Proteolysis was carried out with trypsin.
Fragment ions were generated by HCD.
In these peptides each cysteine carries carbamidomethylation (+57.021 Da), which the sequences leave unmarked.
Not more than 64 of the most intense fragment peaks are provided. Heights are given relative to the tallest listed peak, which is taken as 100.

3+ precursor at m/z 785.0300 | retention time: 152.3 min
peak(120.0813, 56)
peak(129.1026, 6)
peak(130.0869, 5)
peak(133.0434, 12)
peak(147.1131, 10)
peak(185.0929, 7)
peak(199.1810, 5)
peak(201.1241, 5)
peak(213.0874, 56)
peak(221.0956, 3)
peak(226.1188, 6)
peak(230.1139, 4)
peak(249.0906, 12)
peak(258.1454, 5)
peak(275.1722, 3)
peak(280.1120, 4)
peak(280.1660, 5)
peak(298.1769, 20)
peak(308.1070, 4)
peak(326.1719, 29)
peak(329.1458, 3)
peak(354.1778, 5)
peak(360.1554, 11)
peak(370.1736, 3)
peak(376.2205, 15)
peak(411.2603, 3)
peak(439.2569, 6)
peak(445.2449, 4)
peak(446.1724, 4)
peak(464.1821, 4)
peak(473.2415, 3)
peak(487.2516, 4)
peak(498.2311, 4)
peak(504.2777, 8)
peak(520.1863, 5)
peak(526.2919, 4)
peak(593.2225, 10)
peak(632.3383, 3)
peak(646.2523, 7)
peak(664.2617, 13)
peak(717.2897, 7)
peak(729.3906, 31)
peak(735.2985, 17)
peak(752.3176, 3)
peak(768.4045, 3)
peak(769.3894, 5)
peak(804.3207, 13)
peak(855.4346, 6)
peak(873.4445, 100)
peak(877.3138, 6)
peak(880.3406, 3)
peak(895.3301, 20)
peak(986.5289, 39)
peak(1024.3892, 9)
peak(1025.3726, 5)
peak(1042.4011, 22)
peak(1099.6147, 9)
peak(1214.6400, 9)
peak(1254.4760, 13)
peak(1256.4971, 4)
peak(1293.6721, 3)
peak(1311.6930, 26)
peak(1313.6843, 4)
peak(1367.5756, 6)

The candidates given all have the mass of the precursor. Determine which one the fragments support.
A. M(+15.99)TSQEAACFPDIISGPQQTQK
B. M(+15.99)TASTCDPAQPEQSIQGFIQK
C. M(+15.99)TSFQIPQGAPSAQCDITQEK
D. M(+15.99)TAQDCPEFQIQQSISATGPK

Result: A, M(+15.99)TSQEAACFPDIISGPQQTQK. b and y ions matched to peaks: 20 for A, 3 for B, 2 for C and 2 for D.

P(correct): 0.99
Peak labels: F immonium 120.0813 | y1-H2O 129.1026 | y1-NH3 130.0869 | C(cam) immonium 133.0434 | y1 147.1131 | b2-CH4SO 185.0929 | int(IS) 201.1241 | int(PD) 213.0874 | a2 221.0956 | int(PQ) 226.1188 | int(QT) 230.1139 | b2 249.0906 | y2-NH3 258.1454 | y2 275.1722 | int(CF-CO) 280.1120 | int(CF) 308.1070 | int(PDI) 326.1719 | int(QEA) 329.1458 | int(PQQ) 354.1778 | int(FPD) 360.1554 | int(SGPQ) 370.1736 | y3 376.2205 | int(PDII) 439.2569 | b4-H2O 446.1724 | b4 464.1821 | int(FPDI) 473.2415 | y4-NH3 487.2516 | y4 504.2777 | int(CFPD) 520.1863 | int(PDIIS) 526.2919 | b5 593.2225 | y5 632.3383 | b6-H2O 646.2523 | b6 664.2617 | b7-H2O 717.2897 | y6 729.3906 | b7 735.2985 | y7-H2O 768.4045 | y7-NH3 769.3894 | y8-H2O 855.4346 | y8 873.4445 | b8-H2O 877.3138 | b8 895.3301 | y9 986.5289 | b9-H2O 1024.3892 | b9-NH3 1025.3726 | b9 1042.4011 | y10 1099.6147 | y11 1214.6400 | b11 1254.4760 | y12-H2O 1293.6721 | y12 1311.6930 | b12 1367.5756